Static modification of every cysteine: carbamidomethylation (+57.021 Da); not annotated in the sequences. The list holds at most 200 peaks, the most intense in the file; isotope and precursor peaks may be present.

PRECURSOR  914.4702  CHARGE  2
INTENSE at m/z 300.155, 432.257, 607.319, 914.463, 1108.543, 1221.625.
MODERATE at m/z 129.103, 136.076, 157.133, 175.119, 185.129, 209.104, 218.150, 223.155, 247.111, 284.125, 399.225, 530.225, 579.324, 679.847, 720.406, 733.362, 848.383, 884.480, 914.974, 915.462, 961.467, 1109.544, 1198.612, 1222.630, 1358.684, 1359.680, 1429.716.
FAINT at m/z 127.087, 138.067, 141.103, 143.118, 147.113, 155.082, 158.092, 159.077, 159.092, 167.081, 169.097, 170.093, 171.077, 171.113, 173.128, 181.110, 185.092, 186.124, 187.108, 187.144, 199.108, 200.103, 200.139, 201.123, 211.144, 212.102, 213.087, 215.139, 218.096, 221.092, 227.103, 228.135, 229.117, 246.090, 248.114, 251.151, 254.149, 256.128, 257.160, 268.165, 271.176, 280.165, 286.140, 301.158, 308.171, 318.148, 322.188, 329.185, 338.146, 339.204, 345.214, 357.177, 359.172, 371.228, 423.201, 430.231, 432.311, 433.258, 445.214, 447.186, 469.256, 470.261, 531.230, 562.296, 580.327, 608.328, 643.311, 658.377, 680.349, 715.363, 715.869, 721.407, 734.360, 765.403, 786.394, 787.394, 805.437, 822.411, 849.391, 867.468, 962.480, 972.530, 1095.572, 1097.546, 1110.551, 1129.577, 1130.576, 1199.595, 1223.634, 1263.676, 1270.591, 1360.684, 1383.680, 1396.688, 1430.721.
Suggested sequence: AIDVAHIFIDWDGTVR
ID confidence: very high
Next best: none
Modifications: none | Calculated mass: 1826.9315 Da | Error: -3.1 ppm | Explained intensity: 63% | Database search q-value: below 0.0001 | Order not fixed by the main ion series: A1-I2, W11-D12, G13-V15
What each peak is: 143.12: internal VA-CO, 157.13: a2, 158.09: y1-NH3, 159.08: internal GT, 159.09: W immonium, 171.11: internal VA, 173.13: internal TV-CO, 175.12: y1, 181.11: internal AH-CO, 185.13: b2, 201.12: internal TV, 209.10: internal AH, 223.16: internal HI-CO, 229.12: internal ID, 251.15: internal HI, 257.16: y2-NH3, 286.14: internal DVA, 300.16: b3, 301.16: b3+i, 308.17: internal VAH, 322.19: internal AHI, 371.23: a4, 399.23: b4, 423.20: internal DVAH, 432.26: y4, 433.26: y4+i, 469.26: internal AHIF, 470.26: b5, 530.23: internal IDWD, 531.23: internal IDWD+i, 579.32: a6, 580.33: a6+i, 607.32: b6, 608.33: b6+i, 679.85: y11²⁺, 680.35: y11²⁺+i, 715.36: y12²⁺, 715.87: y12²⁺+i, 720.41: b7, 721.41: b7+i, 733.36: y6, 734.36: y6+i, 822.41: y14²⁺, 848.38: y7, 849.39: y7+i, 867.47: b8, 961.47: y8, 1095.57: b10, 1108.54: y9, 1109.54: y9+i, 1110.55: y9+2i, 1221.63: y10, 1222.63: y10+i, 1223.63: y10+2i, 1358.68: y11, 1359.68: y11+i, 1360.68: y11+2i, 1396.69: b12, 1429.72: y12, 1430.72: y12+i

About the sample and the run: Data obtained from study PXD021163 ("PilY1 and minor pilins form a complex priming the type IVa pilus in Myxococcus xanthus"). The sample comes from Myxococcus xanthus DK 1622. Conditions of this sample: strain: DK1622 derivative. Protease: trypsin. Data were collected on Q Exactive.